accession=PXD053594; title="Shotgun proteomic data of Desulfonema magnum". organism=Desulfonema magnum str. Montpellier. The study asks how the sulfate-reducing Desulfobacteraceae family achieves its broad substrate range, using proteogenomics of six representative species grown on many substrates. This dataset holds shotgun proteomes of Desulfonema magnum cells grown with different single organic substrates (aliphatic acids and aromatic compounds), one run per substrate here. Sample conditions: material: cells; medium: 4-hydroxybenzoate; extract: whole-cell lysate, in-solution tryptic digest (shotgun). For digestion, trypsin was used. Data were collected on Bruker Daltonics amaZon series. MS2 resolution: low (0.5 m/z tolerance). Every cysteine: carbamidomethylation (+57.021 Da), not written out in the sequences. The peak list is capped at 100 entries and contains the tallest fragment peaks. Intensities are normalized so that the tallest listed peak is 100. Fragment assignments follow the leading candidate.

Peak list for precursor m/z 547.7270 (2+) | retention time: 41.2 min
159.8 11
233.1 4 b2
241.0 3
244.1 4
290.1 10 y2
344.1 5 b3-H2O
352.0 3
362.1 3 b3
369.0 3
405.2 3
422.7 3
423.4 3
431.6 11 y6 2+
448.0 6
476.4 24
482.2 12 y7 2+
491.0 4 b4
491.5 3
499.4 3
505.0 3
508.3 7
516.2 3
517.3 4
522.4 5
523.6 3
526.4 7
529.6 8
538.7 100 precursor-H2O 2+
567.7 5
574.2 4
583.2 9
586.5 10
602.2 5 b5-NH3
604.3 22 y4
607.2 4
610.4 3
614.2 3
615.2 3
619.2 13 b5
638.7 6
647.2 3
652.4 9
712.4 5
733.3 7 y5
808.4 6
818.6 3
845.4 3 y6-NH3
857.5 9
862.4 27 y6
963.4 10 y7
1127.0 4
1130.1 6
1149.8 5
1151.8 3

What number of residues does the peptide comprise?
The peptide is 8 residues long.

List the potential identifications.
MTEEQWDR (prob. 0.99)

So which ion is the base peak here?
m/z 538.7 corresponds to precursor-H2O 2+, i.e. the whole peptide after loss of water.

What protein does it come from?
Beta-ketoacyl-ACP reductase (dnm_055550, A0A975BQT5), residues 102 to 109.

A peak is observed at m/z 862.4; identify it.
You are looking at y6 at m/z 862.4, which corresponds to the last 6 residues (EEQWDR), charge 1+.

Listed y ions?
y2, y4, y5, y6 and y7.